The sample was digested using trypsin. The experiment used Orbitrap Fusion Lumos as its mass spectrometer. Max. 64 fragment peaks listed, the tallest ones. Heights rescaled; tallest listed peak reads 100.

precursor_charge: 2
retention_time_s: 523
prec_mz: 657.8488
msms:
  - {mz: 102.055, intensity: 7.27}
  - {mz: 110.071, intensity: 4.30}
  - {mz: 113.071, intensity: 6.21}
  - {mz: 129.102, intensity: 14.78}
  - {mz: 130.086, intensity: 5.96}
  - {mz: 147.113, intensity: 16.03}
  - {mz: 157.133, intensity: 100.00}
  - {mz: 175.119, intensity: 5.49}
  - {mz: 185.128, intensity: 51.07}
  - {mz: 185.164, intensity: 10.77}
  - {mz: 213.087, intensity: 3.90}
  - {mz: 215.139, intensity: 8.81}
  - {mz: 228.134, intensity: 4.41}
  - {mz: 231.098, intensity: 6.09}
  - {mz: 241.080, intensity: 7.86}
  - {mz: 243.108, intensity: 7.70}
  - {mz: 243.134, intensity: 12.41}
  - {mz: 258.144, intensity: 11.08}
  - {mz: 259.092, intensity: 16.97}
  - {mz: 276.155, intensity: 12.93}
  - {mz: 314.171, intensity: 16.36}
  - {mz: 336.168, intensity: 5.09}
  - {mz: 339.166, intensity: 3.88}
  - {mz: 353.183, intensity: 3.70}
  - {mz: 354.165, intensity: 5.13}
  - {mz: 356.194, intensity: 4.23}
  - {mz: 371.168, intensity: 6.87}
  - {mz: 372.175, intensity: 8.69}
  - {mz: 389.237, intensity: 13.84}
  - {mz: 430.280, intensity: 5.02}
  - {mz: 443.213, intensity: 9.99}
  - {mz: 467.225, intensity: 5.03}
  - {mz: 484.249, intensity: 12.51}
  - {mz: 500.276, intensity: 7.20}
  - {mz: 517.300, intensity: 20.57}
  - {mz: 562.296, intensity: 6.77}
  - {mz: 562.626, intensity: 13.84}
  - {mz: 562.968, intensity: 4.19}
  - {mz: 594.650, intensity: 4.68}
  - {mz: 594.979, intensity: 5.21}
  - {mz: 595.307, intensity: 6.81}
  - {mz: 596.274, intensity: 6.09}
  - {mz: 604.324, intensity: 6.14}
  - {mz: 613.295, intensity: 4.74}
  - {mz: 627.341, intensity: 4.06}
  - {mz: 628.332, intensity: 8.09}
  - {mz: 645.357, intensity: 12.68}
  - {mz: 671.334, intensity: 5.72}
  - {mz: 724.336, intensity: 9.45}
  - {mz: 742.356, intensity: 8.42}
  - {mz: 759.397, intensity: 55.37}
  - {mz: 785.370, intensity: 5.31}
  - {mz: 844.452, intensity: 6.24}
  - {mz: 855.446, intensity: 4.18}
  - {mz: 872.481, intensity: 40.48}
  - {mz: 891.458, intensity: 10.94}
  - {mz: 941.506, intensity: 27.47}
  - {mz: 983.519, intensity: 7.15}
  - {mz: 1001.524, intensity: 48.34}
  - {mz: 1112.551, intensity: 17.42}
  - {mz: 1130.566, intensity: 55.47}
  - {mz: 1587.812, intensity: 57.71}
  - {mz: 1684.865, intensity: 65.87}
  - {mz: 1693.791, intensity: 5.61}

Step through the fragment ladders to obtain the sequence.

The precursor m/z of 657.8488 at charge 2+ translates to a neutral mass of 1313.683 Da.

Starting from water plus a proton (19.018), the y series reads from the C-terminus:
y1 147.113: +128.095 = K
y2 276.155: +129.042 = E
y3 389.237: +113.082 = L/I
y4 517.300: +128.063 = Q
y5 645.357: +128.057 = Q
y6 759.397: +114.040 = N
y7 872.481: +113.084 = L/I
y8 1001.524: +129.043 = E
y9 1130.566: +129.042 = E
The gap from the last y ion to the whole peptide (MH+) is 184.12, which corresponds to a gap (could be A + L/I, in either order)

b-ion ladder, read starting at the N-terminus, from a single proton (1.007):
b2 185.128: +184.121 = a gap (could be A + L/I, in either order)
b3 314.171: +129.043 = E
b4 443.213: +129.042 = E

That gives <gap 184.121>EELNQQLEK; these steps do not settle the rest. Mass does not tell L from I, so L stands for either.

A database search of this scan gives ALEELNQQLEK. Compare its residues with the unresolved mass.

Gap 184.121 -> AL (184.121)
Peptide mass: 1313.683 Da (calculated).

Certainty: almost certain, 99%
Peak labels: 147.113 [y1]; 276.155 [y2]; 389.237 [y3]; 517.300 [y4]; 645.357 [y5]; 759.397 [y6]; 872.481 [y7]; 1001.524 [y8]; 1130.566 [y9]; 185.128 [b2]; 314.171 [b3]; 443.213 [b4]; 129.102 [y1-18]; 130.086 [y1-17]; 258.144 [y2-18]; 627.341 [y5-18]; 628.332 [y5-17]; 983.519 [y8-18]; 1112.551 [y9-18]; 157.133 [a2]; 215.139 [LE-28 internal]; 228.134 [LN internal]; 231.098 [EE-28 internal]; 241.080 [EE-18 internal]; 243.108 [NQ internal]; 243.134 [LE internal]; 259.092 [EE internal]; 354.165 [LEE-18 internal]; 356.194 [LNQ internal]; 371.168 [NQQ internal]; 372.175 [LEE internal]; 484.249 [LNQQ internal]; 102.055 [imm. E]